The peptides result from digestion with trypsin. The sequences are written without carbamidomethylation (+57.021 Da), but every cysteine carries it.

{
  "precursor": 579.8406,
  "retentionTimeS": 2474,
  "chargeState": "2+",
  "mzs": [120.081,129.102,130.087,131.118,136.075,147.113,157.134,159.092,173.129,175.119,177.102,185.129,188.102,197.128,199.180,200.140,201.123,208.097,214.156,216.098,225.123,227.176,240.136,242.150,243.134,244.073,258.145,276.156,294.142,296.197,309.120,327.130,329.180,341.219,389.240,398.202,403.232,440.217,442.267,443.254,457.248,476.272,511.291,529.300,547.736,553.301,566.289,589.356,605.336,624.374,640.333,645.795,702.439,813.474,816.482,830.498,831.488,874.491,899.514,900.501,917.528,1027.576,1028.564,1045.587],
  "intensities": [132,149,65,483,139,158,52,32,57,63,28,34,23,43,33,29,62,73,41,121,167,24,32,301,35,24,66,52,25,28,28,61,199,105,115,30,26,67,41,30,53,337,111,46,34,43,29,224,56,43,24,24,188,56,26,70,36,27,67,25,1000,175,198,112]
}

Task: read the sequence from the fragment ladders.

The precursor has m/z 579.8406 and charge 2+, which gives a neutral mass of 1157.667 Da.

From a start of water plus a proton (19.018), the y ions read from the C-terminal end:
y1 147.113: +128.095 = K
y2 276.156: +129.043 = E
y3 389.240: +113.084 = L/I
y4 476.272: +87.032 = S
y5 589.356: +113.084 = L/I
y6 702.439: +113.083 = L/I
y7 830.498: +128.059 = Q
y8 917.528: +87.030 = S
y9 1045.587: +128.059 = Q
From the final y ion to the full peptide (MH+): 113.09 = L/I

Series: b; read from: N-terminus; start: a proton (1.007):
b2 242.150: +241.143 = tentatively L/I + Q, order unknown
b3 329.180: +87.030 = S

So the match is LQSQLLSLEK, and its mass works out to 1157.666 Da. The mass differences alone cannot distinguish L from I.

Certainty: 85%
Also possible: LQSQLLSIEK (15%)
Ion assignments (first sequence): y1-H2O = 129.10, y1-NH3 = 130.09, y1 = 147.11, int. LS-CO = 173.13, int. QS-CO = 188.10, int. LL-CO = 199.18, int. LS = 201.12, a2 = 214.16, int. QS = 216.10, b2-NH3 = 225.12, int. LL = 227.18, b2 = 242.15, int. LE = 243.13, y2-H2O = 258.15, y2 = 276.16, b3 = 329.18, y3 = 389.24, b4-NH3 = 440.22, int. SQLL = 442.27, y4 = 476.27, b5-NH3 = 553.30, y5 = 589.36, y6 = 702.44, y7-NH3 = 813.47, y7 = 830.50, y8-H2O = 899.51, y8-NH3 = 900.50, y8 = 917.53, y9-H2O = 1027.58, y9-NH3 = 1028.56, y9 = 1045.59